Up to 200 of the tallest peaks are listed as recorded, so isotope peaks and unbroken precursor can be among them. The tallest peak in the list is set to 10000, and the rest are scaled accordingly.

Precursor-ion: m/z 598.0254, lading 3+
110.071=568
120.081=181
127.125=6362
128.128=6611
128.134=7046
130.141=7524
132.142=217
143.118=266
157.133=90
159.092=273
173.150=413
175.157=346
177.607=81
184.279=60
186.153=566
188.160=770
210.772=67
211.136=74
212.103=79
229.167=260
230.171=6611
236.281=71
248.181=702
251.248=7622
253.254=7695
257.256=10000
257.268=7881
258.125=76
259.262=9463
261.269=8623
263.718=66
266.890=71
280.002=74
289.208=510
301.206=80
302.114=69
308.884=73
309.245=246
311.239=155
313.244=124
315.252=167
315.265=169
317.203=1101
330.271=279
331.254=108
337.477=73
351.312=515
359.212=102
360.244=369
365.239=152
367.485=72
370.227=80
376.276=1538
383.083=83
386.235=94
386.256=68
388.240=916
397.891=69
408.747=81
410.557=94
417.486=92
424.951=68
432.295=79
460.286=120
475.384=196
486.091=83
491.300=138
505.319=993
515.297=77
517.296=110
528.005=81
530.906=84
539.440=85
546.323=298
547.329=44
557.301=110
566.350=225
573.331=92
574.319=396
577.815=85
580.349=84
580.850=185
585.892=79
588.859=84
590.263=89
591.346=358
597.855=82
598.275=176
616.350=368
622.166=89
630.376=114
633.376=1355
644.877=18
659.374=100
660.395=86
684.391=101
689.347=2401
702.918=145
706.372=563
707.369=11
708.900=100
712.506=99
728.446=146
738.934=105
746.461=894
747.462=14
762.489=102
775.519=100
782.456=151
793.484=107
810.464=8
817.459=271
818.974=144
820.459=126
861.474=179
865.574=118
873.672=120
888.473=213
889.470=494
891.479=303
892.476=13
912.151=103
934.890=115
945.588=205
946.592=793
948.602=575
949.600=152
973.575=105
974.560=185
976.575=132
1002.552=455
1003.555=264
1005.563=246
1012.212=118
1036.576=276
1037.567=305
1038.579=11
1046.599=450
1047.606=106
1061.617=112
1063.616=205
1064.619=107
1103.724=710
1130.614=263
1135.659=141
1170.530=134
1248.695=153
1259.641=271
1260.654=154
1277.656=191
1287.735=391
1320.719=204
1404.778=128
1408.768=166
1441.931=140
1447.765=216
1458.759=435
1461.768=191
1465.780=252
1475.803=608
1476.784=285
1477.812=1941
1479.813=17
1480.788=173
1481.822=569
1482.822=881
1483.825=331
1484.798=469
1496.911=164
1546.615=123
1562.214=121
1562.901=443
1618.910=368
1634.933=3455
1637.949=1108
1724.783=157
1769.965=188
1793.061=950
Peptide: (+229.16)-SAWDK(+229.16)LQEK(+229.16), probability 0.90
Modifications: a TMT 6/10/11-plex tag on the N-terminus, a TMT 6/10/11-plex tag on K5 and a TMT 6/10/11-plex tag on K9 | Formula: C73[13C]12H137N16[15N]3O22 | Calculated monoisotopic mass: 1791.0499 Da | Error: +2.5 ppm | Share of listed intensity explained: 36% | Backbone bonds with an ion: 8 of 8 | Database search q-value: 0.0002 | Protein: Tetraspanin (MGAL_10B020268, A0A8B6F9D7)
What each peak is:
- reporter, 127.125
- reporter, 128.128
- reporter, 128.134
- reporter, 130.141
- imm. W, 159.092
- cleaved tag, 230.171
- a1, 289.208
- b1, 317.203
- a2, 360.244
- b2-H2O, 370.227
- y1, 376.276
- b2, 388.240
- y2, 505.319
- b5-NH3++, 515.297
- a3, 546.323
- a3 M+1, 547.329
- b3, 574.319
- b6++, 580.349
- y3-NH3, 616.350
- y3, 633.376
- b4, 689.347
- y7++, 702.918
- b8++, 708.900
- y4-H2O, 728.446
- y4, 746.461
- y4 M+1, 747.462
- b5, 1046.599
- b5 M+1, 1047.606
- y5, 1103.724

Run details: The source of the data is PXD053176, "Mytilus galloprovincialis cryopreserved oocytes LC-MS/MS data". Derived from Mytilus galloprovincialis. Sample conditions: material: oocytes; multiplexed conditions: seawater control, DMSO 1.5 M, ethylene glycol 1.5 M, each cryoprotectant with flash freezing or monitored slow freezing; fraction: 6. Protein digestion was performed with trypsin. The mass spectrometer used for acquisition was LTQ Orbitrap Elite.